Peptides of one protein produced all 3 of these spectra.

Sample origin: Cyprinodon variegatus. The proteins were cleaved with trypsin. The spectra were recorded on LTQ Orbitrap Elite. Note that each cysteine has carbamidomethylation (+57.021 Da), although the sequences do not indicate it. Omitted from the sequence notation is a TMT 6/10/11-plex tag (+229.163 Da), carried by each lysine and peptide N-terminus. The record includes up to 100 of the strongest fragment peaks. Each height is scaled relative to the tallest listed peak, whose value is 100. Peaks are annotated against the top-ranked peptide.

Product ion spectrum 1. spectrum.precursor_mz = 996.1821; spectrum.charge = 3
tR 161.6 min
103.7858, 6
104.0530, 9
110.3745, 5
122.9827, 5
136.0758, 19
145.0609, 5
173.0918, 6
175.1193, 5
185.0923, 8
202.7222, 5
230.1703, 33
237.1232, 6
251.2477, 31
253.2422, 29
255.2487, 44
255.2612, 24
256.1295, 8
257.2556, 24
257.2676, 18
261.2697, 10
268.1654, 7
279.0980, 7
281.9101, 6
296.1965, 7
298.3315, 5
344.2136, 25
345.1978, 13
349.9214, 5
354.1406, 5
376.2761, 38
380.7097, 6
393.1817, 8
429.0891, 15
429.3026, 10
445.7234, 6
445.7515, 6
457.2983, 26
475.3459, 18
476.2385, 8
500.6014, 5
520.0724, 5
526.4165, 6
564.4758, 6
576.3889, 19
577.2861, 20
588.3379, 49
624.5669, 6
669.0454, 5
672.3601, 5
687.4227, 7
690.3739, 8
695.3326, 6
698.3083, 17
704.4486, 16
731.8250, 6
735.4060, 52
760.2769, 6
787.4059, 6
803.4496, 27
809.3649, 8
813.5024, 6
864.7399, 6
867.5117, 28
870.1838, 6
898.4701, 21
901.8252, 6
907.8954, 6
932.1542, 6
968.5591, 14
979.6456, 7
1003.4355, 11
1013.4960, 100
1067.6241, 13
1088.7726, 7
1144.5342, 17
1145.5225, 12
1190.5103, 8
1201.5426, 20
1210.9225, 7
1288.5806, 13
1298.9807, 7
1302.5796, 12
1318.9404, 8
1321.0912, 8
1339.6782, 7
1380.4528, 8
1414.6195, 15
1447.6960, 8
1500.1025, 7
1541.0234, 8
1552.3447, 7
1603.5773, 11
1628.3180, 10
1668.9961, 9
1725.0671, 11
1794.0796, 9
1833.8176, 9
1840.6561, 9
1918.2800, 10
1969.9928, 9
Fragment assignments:
1013.4960: b6
735.4060: b4
588.3379: b3
376.2761: y1
230.1703: whole tag
867.5117: y5
457.2983: b2
344.2136: b1
898.4701: b5
1201.5426: b8
576.3889: y3
136.0758: immonium Y
475.3459: y2
1144.5342: b7
704.4486: y4
1414.6195: b11-H2O
968.5591: y6
1288.5806: b9
1067.6241: y7
429.3026: a2
104.0530: immonium M
279.0980: int(YD)
687.4227: y4-NH3
173.0918: int(TA)
145.0609: int(GS)
Sequence: NIMFYDMGSGSTTATIVTYQTVK
Match confidence: 99%

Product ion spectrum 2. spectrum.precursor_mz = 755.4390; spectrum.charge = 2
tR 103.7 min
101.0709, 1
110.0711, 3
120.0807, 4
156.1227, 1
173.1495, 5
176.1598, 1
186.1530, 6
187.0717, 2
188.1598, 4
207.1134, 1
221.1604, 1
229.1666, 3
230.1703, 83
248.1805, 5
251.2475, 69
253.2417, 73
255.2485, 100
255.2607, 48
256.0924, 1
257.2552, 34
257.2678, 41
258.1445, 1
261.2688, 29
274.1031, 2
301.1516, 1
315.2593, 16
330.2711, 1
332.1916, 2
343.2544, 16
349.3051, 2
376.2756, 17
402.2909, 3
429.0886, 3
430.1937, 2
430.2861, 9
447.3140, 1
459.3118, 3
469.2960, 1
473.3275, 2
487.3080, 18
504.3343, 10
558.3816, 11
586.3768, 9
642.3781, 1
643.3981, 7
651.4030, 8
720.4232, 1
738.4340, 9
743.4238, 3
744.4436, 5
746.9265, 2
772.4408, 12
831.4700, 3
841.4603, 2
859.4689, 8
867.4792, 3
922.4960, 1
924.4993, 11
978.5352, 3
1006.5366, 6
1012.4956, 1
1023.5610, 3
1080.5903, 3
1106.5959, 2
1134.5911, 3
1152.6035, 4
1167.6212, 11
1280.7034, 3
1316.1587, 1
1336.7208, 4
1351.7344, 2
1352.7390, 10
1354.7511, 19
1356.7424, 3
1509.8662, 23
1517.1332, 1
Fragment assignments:
230.1703: whole tag
1509.8662: precursor
487.3080: b3
376.2756: y1
315.2593: a1
343.2544: b1
772.4408: b6
558.3816: a4
924.4993: y6
1167.6212: y9
504.3343: y2
430.2861: b2
738.4340: y4
586.3768: b4
859.4689: b7
651.4030: y3
643.3981: b5
1006.5366: b8
744.4436: a6
120.0807: immonium F
1080.5903: y8
867.4792: y5
459.3118: a3
1134.5911: b9
1023.5610: y7
402.2909: a2
274.1031: int(GES)
746.9265: precursor-NH3^2
841.4603: b7-H2O
256.0924: int(GES-H2O)
469.2960: b3-H2O
101.0709: immonium Q
720.4232: y4-H2O
301.1516: int(SGVG)
Sequence: LSGVGESFQK
Match confidence: 99%

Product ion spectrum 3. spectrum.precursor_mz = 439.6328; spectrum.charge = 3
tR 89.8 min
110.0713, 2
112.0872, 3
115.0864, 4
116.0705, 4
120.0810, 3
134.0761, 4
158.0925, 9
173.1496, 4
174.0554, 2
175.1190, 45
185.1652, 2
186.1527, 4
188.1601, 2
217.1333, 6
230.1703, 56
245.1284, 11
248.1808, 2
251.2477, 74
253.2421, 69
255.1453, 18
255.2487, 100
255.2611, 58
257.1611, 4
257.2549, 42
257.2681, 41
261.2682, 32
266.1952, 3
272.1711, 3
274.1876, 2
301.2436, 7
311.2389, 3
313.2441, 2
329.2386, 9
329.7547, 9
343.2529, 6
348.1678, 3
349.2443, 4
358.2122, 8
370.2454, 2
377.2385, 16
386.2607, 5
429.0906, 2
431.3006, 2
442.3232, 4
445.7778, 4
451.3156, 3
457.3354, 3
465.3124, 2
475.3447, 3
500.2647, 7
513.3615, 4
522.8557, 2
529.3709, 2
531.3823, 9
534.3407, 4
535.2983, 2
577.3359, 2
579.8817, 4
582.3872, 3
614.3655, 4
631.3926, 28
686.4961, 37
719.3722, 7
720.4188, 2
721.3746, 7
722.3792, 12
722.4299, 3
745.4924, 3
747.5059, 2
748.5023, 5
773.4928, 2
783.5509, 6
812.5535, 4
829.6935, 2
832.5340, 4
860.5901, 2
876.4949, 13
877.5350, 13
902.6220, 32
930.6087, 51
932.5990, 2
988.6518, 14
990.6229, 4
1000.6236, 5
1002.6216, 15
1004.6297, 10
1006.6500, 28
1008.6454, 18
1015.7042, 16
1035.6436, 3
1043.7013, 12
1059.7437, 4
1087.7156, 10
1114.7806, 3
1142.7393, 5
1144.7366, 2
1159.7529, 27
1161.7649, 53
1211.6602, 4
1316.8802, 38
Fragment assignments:
230.1703: whole tag
175.1190: y1
1316.8802: precursor
686.4961: b2
631.3926: y5
1015.7042: a5
988.6518: y6
1043.7013: b5
329.2386: b1
158.0925: y1-NH3
301.2436: a1
783.5509: b3
257.1611: y2-NH3
534.3407: y4
614.3655: y5-NH3
112.0872: immonium R-NH3
120.0810: immonium F
274.1876: y2
370.2454: y3-NH3
Sequence: VKPFLVR
Match confidence: 99%

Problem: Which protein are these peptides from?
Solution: Hypoxia up-regulated protein 1 (A0A3Q2FCG5).

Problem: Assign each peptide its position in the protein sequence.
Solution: NIMFYDMGSGSTTATIVTYQTVK (225-247), VKPFLVR (409-415), LSGVGESFQK (498-507).

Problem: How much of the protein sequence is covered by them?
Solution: The peptides include 40 of the 952 residues of the protein (4%).